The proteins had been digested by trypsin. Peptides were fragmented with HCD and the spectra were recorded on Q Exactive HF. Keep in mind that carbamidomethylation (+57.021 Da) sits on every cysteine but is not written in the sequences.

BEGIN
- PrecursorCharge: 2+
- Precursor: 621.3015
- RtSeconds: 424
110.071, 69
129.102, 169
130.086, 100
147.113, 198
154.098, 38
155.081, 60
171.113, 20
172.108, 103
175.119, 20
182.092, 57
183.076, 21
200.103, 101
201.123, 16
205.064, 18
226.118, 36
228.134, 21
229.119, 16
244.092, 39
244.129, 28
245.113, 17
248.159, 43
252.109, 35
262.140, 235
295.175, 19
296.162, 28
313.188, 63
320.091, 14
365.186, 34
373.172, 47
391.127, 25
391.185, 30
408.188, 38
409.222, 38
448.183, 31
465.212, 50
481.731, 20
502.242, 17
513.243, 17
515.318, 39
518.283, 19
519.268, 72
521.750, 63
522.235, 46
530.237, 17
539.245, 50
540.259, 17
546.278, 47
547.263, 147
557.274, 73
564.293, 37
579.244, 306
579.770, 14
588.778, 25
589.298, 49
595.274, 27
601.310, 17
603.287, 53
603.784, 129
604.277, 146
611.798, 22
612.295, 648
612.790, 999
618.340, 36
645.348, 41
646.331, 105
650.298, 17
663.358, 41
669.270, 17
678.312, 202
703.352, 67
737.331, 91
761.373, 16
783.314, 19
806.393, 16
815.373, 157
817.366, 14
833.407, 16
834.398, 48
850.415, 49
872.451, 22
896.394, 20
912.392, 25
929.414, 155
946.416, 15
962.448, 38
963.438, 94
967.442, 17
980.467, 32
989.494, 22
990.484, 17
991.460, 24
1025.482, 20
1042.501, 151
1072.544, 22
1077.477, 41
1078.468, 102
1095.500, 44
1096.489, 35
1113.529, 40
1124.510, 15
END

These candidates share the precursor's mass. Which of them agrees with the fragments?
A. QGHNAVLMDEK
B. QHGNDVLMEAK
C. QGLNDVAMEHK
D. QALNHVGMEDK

It is D, QALNHVGMEDK. The number of matched b and y ions is 5 for A, 5 for B, 4 for C and 19 for D.

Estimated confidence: almost certain, 99%
Fragment matches: H immonium = 110.07 | y1-H2O = 129.10 | y1-NH3 = 130.09 | y1 = 147.11 | a2 = 172.11 | b2-H2O = 182.09 | b2-NH3 = 183.08 | b2 = 200.10 | int(LN) = 228.13 | y2-H2O = 244.13 | y2-NH3 = 245.11 | int(NH) = 252.11 | y2 = 262.14 | b3-H2O = 295.18 | b3-NH3 = 296.16 | b3 = 313.19 | y3-H2O = 373.17 | y3 = 391.19 | y7++ = 408.19 | b4-H2O = 409.22 | y8++ = 465.21 | b9-H2O++ = 481.73 | y9-NH3++ = 513.24 | y9++ = 521.75 | b10-H2O++ = 539.25 | b5-H2O = 546.28 | b5-NH3 = 547.26 | y10++ = 557.27 | b5 = 564.29 | y5 = 579.24 | precursor-H2O++ = 612.30 | precursor-NH3++ = 612.79 | b6-H2O = 645.35 | b6-NH3 = 646.33 | b6 = 663.36 | y6 = 678.31 | b7-NH3 = 703.35 | y7 = 815.37 | b8-H2O = 833.41 | b8-NH3 = 834.40 | y8-NH3 = 912.39 | y8 = 929.41 | b9-H2O = 962.45 | b9-NH3 = 963.44 | b9 = 980.47 | y9-NH3 = 1025.48 | y9 = 1042.50 | b10-H2O = 1077.48 | b10-NH3 = 1078.47 | b10 = 1095.50 | y10 = 1113.53